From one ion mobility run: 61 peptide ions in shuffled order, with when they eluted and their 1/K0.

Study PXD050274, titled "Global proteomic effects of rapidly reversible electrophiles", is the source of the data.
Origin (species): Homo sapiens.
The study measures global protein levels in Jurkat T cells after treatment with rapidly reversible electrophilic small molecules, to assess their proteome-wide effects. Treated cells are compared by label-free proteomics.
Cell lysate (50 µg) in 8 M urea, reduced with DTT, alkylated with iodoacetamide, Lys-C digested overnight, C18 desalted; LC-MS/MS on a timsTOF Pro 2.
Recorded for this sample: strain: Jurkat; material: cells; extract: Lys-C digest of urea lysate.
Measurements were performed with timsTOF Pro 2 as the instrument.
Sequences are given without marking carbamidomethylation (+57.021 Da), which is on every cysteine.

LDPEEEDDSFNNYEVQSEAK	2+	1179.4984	30.0	1.193
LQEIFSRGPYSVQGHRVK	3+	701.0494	25.2	0.893
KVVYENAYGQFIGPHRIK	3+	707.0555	27.4	0.937
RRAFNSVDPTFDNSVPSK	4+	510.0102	25.2	0.824
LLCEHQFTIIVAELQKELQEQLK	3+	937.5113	52.2	1.127
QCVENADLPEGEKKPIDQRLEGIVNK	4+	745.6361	28.3	0.947
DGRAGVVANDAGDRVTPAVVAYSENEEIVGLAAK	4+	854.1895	37.3	1.073
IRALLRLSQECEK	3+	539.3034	24.8	0.813
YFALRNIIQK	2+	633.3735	32.8	0.934
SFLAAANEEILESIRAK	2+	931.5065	42.1	1.198
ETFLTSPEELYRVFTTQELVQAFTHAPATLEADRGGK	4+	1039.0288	51.5	1.152
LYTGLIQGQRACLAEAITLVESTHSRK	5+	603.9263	40.9	0.847
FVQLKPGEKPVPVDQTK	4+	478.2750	24.2	0.809
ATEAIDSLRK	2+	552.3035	19.9	0.865
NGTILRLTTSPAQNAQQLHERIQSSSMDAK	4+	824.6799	31.0	1.010
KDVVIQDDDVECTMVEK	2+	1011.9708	27.8	1.135
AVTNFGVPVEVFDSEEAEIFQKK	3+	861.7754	45.6	1.032
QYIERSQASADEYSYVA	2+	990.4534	28.3	1.105
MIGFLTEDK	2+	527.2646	34.7	0.837
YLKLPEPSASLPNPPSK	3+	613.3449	32.4	0.883
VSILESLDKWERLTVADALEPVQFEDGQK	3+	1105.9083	51.5	1.082
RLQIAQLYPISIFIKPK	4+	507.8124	43.4	0.797
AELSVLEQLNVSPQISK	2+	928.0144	40.9	1.116
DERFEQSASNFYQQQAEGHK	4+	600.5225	27.1	0.838
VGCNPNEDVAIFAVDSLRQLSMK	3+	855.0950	48.4	1.050
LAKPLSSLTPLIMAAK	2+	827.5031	39.9	1.127
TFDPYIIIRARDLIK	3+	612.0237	40.8	0.843
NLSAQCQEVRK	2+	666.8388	15.7	0.912
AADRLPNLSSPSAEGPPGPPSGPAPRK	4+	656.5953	26.7	0.916
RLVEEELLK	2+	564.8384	27.1	0.879
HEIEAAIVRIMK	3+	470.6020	30.9	0.788
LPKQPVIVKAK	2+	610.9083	19.6	0.906
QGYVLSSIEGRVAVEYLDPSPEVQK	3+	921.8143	40.7	0.995
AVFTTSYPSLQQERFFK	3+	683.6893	36.4	0.877
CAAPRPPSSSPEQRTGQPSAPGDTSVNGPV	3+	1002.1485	24.1	0.988
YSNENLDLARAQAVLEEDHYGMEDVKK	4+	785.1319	34.9	0.945
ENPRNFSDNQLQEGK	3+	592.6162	20.8	0.796
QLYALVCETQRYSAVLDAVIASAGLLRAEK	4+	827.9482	54.9	1.058
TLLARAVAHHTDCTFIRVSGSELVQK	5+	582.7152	29.8	0.864
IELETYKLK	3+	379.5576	27.8	0.725
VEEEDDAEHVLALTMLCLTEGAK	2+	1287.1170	50.5	1.259
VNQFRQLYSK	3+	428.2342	23.5	0.705
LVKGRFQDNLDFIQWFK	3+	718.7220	42.6	0.898
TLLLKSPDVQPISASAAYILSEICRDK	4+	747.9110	47.3	1.008
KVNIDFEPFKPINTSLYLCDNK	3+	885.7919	39.7	0.970
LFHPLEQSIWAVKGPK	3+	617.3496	34.1	0.911
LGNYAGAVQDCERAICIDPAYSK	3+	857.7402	33.3	0.944
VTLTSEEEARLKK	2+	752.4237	20.7	1.016
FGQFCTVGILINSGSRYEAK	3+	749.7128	38.5	0.993
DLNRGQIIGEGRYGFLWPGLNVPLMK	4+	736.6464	46.9	0.950
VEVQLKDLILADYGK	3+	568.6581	40.0	0.824
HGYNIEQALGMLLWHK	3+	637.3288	46.7	0.881
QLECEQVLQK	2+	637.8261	23.9	0.924
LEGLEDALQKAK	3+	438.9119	29.5	0.743
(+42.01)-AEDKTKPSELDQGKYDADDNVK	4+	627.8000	21.5	0.862
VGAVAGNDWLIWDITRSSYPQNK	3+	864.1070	44.2	1.028
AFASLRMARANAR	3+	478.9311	22.1	0.795
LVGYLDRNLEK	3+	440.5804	27.1	0.748
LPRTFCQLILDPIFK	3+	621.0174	46.4	0.818
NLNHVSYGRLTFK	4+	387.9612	26.3	0.727
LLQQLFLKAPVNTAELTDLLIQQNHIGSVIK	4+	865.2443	49.8	1.067